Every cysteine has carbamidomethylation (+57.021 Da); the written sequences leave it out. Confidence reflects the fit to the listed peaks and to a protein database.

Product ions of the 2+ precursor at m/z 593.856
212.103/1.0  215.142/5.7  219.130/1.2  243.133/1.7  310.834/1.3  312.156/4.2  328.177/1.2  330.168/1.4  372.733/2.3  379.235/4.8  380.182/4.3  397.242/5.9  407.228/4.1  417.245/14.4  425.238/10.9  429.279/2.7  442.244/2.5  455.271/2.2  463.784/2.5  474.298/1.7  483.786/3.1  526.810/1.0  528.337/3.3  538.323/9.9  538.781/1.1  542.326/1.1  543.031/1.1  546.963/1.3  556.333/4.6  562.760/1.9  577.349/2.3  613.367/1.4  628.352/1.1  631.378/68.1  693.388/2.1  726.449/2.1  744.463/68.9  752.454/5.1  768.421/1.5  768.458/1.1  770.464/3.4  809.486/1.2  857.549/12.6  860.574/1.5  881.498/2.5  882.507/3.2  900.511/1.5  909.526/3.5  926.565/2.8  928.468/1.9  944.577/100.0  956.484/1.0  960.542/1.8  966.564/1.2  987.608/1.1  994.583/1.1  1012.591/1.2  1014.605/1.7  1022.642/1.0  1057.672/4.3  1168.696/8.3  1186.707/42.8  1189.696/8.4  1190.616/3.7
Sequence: EISLLK[hydroxyisobutyryl]ELR - probable
Modified residues: hydroxyisobutyrylation on K6
Molecular formula: C53H95N13O17
Theoretical neutral mass: 1185.6969 Da
Intensity explained: 81%
Cleavages seen: 7 of 8
Neutral mass: 1185.697 Da
Ions assigned:
  215.142 a2
  243.133 b2
  312.156 b3-H2O
  330.168 b3
  372.733 y5++
  417.245 y3
  425.238 b4-H2O
  429.279 y6++
  463.784 y7-H2O++
  528.337 a5
  538.323 b5-H2O
  556.333 b5
  613.367 y4-H2O
  631.378 y4
  726.449 y5-H2O
  744.463 y5
  752.454 b6-H2O
  770.464 b6
  857.549 y6
  881.498 b7-H2O
  926.565 y7-H2O
  944.577 y7
  994.583 b8-H2O
  1012.591 b8
  1057.672 y8
  1186.707 precursor

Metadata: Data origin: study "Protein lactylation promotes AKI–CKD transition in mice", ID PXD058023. Organism of origin: Mus musculus. Sample conditions: material: kidney. Proteins were proteolysed with trypsin. Spectra from timsTOF Pro. Peaks come from MaxQuant's processed lists, in which most multiply charged fragments are given as 1+.